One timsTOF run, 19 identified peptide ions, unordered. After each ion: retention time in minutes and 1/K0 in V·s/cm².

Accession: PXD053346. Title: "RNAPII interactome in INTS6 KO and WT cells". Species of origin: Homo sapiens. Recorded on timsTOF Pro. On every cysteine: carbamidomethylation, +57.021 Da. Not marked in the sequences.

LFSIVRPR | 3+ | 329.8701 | 20.4 min | 0.704
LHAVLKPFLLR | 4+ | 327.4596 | 25.3 min | 0.719
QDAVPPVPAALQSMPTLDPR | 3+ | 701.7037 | 36.5 min | 1.013
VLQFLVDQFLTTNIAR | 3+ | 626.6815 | 42.8 min | 0.882
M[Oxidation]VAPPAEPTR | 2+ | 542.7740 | 11.4 min | 0.815
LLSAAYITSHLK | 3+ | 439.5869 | 27.8 min | 0.778
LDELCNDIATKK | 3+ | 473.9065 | 15.4 min | 0.733
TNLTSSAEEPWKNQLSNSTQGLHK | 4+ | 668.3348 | 21.7 min | 0.919
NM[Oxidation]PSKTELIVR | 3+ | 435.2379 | 12.9 min | 0.801
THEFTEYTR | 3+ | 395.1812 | 11.8 min | 0.718
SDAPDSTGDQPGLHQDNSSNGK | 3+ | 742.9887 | 8.9 min | 0.828
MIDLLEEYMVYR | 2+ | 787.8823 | 42.2 min | 1.012
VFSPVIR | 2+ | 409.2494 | 20.8 min | 0.763
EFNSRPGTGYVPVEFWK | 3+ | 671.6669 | 31.1 min | 0.836
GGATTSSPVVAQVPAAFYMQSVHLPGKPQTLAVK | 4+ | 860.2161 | 34.0 min | 1.063
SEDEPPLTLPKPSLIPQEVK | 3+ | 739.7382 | 31.5 min | 0.942
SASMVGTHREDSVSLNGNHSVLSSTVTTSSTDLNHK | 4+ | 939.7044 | 18.8 min | 1.130
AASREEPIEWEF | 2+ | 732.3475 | 32.3 min | 0.957
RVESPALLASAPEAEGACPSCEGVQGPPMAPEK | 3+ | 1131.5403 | 26.4 min | 1.090